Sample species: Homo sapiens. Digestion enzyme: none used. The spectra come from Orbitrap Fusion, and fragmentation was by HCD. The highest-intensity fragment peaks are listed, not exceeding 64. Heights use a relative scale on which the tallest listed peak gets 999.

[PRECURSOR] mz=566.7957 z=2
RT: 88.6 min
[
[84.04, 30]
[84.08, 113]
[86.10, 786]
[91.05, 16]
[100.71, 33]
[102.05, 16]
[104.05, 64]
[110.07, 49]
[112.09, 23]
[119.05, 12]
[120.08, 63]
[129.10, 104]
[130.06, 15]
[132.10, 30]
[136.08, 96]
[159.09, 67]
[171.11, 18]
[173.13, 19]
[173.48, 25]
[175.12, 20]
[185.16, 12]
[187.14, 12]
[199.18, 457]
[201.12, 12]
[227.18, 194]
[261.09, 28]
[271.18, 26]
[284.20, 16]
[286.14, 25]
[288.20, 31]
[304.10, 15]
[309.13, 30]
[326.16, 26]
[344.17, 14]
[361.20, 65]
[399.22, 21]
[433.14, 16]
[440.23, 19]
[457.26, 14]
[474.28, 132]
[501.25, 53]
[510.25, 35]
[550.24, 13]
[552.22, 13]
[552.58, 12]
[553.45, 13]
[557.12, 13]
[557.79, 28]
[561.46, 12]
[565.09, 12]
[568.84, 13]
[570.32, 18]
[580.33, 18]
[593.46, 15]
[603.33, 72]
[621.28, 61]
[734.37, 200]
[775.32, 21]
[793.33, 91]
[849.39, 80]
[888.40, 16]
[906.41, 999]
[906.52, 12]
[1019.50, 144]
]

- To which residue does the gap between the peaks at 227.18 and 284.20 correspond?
  Observed difference: 57.02. Matching residue: glycine (G). Residue mass: 57.02.

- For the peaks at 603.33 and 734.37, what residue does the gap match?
  It works out to 131.04, which fits methionine (M) (residue mass 131.04).

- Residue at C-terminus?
  L/I = leucine or isoleucine.

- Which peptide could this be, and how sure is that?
  LLGDMEWRL, 99%

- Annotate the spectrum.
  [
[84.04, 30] [imm E-H2O]
[84.08, 113] [unassigned]
[86.10, 786] [imm L/I]
[91.05, 16] [unassigned]
[100.71, 33] [unassigned]
[102.05, 16] [imm E]
[104.05, 64] [imm M]
[110.07, 49] [unassigned]
[112.09, 23] [imm R-NH3]
[119.05, 12] [unassigned]
[120.08, 63] [unassigned]
[129.10, 104] [unassigned]
[130.06, 15] [unassigned]
[132.10, 30] [y1]
[136.08, 96] [unassigned]
[159.09, 67] [imm W]
[171.11, 18] [internal LG]
[173.13, 19] [unassigned]
[173.48, 25] [unassigned]
[175.12, 20] [unassigned]
[185.16, 12] [unassigned]
[187.14, 12] [unassigned]
[199.18, 457] [a2]
[201.12, 12] [unassigned]
[227.18, 194] [b2]
[261.09, 28] [internal ME]
[271.18, 26] [y2-NH3]
[284.20, 16] [b3]
[286.14, 25] [internal LGD]
[288.20, 31] [y2]
[304.10, 15] [internal GDM]
[309.13, 30] [unassigned]
[326.16, 26] [unassigned]
[344.17, 14] [unassigned]
[361.20, 65] [unassigned]
[399.22, 21] [b4]
[433.14, 16] [internal GDME]
[440.23, 19] [unassigned]
[457.26, 14] [y3-NH3]
[474.28, 132] [y3]
[501.25, 53] [b8²⁺]
[510.25, 35] [y8²⁺]
[550.24, 13] [unassigned]
[552.22, 13] [unassigned]
[552.58, 12] [unassigned]
[553.45, 13] [unassigned]
[557.12, 13] [unassigned]
[557.79, 28] [p-H2O²⁺]
[561.46, 12] [unassigned]
[565.09, 12] [unassigned]
[568.84, 13] [unassigned]
[570.32, 18] [unassigned]
[580.33, 18] [unassigned]
[593.46, 15] [unassigned]
[603.33, 72] [y4]
[621.28, 61] [unassigned]
[734.37, 200] [y5]
[775.32, 21] [unassigned]
[793.33, 91] [unassigned]
[849.39, 80] [y6]
[888.40, 16] [y7-H2O]
[906.41, 999] [y7]
[906.52, 12] [unassigned]
[1019.50, 144] [y8]
]

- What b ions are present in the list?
  b2, b3, b4 and b8.

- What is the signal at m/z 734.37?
  The ion y5 accounts for m/z 734.37: the last 5 residues (MEWRL), charge 1+.

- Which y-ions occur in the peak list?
  y1, y2, y3, y4, y5, y6, y7 and y8.